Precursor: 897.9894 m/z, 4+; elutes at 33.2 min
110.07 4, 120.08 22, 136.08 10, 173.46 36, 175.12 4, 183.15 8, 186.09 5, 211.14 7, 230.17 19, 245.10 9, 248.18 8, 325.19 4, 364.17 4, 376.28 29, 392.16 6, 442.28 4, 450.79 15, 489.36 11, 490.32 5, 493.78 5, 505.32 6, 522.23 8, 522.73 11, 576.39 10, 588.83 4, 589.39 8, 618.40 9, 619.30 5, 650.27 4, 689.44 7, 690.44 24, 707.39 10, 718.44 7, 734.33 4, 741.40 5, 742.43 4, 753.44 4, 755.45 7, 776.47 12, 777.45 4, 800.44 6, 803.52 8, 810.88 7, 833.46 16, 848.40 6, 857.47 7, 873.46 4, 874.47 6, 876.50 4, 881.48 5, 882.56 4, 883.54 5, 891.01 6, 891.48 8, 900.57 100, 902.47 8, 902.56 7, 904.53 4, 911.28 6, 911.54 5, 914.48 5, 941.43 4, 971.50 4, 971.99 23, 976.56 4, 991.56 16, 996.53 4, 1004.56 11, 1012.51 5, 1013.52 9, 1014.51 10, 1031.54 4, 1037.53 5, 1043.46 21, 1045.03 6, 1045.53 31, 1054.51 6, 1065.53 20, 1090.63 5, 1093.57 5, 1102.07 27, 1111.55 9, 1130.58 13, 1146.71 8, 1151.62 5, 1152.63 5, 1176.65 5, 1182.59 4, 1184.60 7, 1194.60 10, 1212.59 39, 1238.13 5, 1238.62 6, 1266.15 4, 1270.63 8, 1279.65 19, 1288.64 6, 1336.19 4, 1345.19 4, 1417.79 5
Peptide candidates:
  (tmt)-FLVEDYDASSK(tmt)NDFIGQSTIPLNSLK(tmt) | secure, 99%
Modifications: a TMT 6/10/11-plex tag on the N-terminus, a TMT 6/10/11-plex tag on K11 and a TMT 6/10/11-plex tag on K26; Calculated monoisotopic mass: 3587.9332 Da; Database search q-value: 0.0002; Neutral mass: 3587.928 Da; Residues whose order the peaks leave open: F1-L2, S9-K11
Peak identities: 376.28: y1+ +K(tmt); 489.36: y2+ +L; 576.39: y3+ +S; 690.44: y4+ +N; 803.52: y5+ +L; 900.57: y6+ +P; 450.79: y6++; 490.32: b2+ +(tmt)-FL; 589.39: b3+ +V; 718.44: b4+ +E; 833.46: b5+ +D; 996.53: b6+ +Y; 1111.55: b7+ +D; 1182.59: b8+ +A; 857.47: b11++ +SSK(tmt); 914.48: b12++ +N; 971.99: b13++ +D; 1045.53: b14++ +F; 1102.07: b15++ +I; 1130.58: b16++ +G; 1194.60: b17++ +Q; 1238.13: b18++ +S; 1288.64: b19++ +T; 1345.19: b20++ +I; 882.56: y6-H2O+; 883.54: y6-NH3+; 442.28: y6-NH3++; 1093.57: b15-NH3++; 1279.65: b19-H2O++; 1336.19: b20-H2O++; 183.15: IP-CO internal; 186.09: GQ internal; 211.14: IP internal; 325.19: PLN internal; 120.08: immonium F; 136.08: immonium Y; 230.17: intact tag

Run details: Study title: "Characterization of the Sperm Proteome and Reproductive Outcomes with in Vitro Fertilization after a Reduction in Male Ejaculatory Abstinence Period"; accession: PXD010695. The sample derives from Homo sapiens. Recorded for this sample: material: sperm from semen; clinical group: normal. Proteins were proteolysed with trypsin. MS2 spectra: HCD, acquired on Orbitrap Fusion.